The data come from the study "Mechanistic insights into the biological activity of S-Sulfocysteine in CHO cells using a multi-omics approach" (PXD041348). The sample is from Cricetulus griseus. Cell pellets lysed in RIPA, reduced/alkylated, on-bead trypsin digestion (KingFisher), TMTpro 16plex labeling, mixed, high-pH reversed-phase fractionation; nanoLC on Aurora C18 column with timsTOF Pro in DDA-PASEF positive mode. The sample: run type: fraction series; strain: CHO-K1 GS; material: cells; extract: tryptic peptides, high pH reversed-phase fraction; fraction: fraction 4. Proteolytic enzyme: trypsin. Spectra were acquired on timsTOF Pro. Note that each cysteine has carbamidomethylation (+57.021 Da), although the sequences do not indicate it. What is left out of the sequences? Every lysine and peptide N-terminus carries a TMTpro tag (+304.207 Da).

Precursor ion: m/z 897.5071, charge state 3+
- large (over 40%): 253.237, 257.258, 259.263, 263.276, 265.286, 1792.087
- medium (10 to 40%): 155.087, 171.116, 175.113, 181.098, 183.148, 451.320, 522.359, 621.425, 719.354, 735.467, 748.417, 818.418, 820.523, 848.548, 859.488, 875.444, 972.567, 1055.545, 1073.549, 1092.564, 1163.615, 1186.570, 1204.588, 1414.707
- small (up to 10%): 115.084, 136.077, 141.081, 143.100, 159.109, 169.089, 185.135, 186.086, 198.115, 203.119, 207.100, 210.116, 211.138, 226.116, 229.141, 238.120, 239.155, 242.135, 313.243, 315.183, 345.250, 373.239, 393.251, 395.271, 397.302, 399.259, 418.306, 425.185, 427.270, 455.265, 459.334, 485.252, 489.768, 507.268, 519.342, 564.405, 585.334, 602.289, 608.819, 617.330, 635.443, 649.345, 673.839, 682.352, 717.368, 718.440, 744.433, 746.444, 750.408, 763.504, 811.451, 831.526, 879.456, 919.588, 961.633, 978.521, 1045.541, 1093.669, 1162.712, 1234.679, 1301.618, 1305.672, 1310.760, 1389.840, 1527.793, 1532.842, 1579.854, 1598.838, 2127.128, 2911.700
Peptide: SDPDVGPTMPLLAMLLNGLK
Conf.: 99%
PTMs: only the fixed ones | Chemical formula: C108[13C]14H206N24[15N]4O34S2 | Calculated monoisotopic mass: 2689.5044 Da | Error: -1.8 ppm | Explained intensity: 25% | Source protein: Component of gems 4 (Glod4, G3HTG6) | Residues: 205-224 | Species: Cricetulus griseus
Fragment annotation:
451.320: y1
455.265: internal MPLL
507.268: b2
564.405: y2
621.425: y3
718.440: y4-17
719.354: b4
735.467: y4
818.418: b5
831.526: y5-17
848.548: y5
875.444: b6
961.633: y6
1045.541: a8
1055.545: b8-18
1073.549: b8
1186.570: b9-18
1204.588: b9
1301.618: b10
1414.707: b11
1527.793: b12
1598.838: b13
2127.128: b18